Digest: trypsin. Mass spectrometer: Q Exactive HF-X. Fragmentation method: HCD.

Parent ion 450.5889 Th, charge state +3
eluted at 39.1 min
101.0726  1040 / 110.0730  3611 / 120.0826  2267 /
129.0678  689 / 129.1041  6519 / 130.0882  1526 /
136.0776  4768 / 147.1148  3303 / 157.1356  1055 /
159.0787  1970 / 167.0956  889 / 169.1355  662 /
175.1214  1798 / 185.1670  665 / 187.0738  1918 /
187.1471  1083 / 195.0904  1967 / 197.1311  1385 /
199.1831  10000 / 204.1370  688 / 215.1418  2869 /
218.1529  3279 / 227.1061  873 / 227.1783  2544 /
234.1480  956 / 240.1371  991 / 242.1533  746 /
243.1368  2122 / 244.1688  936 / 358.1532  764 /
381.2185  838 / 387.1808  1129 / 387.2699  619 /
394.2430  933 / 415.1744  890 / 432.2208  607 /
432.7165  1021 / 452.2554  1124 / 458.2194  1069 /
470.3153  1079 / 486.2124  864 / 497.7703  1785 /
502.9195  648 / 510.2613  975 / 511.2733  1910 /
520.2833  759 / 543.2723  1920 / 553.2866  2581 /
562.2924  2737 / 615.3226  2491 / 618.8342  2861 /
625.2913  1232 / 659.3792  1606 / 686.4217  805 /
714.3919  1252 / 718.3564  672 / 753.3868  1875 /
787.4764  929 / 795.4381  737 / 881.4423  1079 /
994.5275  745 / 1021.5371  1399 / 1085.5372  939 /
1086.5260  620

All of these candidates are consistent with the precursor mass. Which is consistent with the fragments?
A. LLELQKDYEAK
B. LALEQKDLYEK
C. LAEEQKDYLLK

Option A, LLELQKDYEAK.

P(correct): 99%
Peak annotations: immonium Q at 101.0726 | y1-H2O at 129.1041 | y1-NH3 at 130.0882 | immonium Y at 136.0776 | y1 at 147.1148 | a2 at 199.1831 | int LE-CO at 215.1418 | y2 at 218.1529 | b2 at 227.1783 | int LQ at 242.1533 | int LE at 243.1368 | y7-H2O^2+ at 432.2208 | y7-NH3^2+ at 432.7165 | y8^2+ at 497.7703 | y4 at 510.2613 | y9-H2O^2+ at 553.2866 | y9^2+ at 562.2924 | y10^2+ at 618.8342 | y5 at 625.2913 | y6 at 753.3868 | y7 at 881.4423 | y8 at 994.5275